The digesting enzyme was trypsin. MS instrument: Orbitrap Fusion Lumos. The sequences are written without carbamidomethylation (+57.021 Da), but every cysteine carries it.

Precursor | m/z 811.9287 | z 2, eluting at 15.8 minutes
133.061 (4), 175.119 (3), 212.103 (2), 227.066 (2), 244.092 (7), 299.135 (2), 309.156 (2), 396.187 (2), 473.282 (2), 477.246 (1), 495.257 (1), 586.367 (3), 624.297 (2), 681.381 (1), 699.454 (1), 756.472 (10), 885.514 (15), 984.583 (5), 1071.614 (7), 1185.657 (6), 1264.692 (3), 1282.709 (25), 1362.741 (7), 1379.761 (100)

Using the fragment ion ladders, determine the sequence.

Since the precursor at m/z 811.9287 has charge 2+, its neutral mass is 1621.843 Da.

Series: y; read from: C-terminus; start: water plus a proton (19.018):
y1 175.119: +156.101 = R
y? 473.282: +298.163 = an unresolved gap
y? 586.367: +113.085 = L/I
y? 699.454: +113.087 = L/I
y? 756.472: +57.018 = G
y? 885.514: +129.042 = E
y? 984.583: +99.069 = V
y? 1071.614: +87.031 = S
y? 1185.657: +114.043 = N
y? 1282.709: +97.052 = P
y? 1379.761: +97.052 = P
MH+ exceeds the last y ion by 243.09, corresponding to possibly D + Q, or E + N, or G + W (order not shown)

Reading, N- to C-terminus: <gap 243.09>PPNSVEGLL<gap 298.163>R (unresolved stretches are given as masses). I and L are not distinguished.

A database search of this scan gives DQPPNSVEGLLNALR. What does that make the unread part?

The gap of 243.09 is DQ, calculated 243.086.
The gap of 298.163 is NAL, calculated 298.164.
Peptide mass: 1621.842 Da (calculated).

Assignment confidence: confident
Marked peaks: y1 (175.119), y4 (473.282), y5 (586.367), y6 (699.454), y7 (756.472), y8 (885.514), y9 (984.583), y10 (1071.614), y11 (1185.657), y12 (1282.709), y13 (1379.761), b2 (244.092), y12-H2O (1264.692), y13-NH3 (1362.741), y13-H2O²⁺ (681.381), b2-NH3 (227.066), internal-PN (212.103), internal-PNS (299.135), internal-PPN (309.156), internal-PPNS (396.187), internal-PPNSV (495.257), internal-PPNSVE (624.297)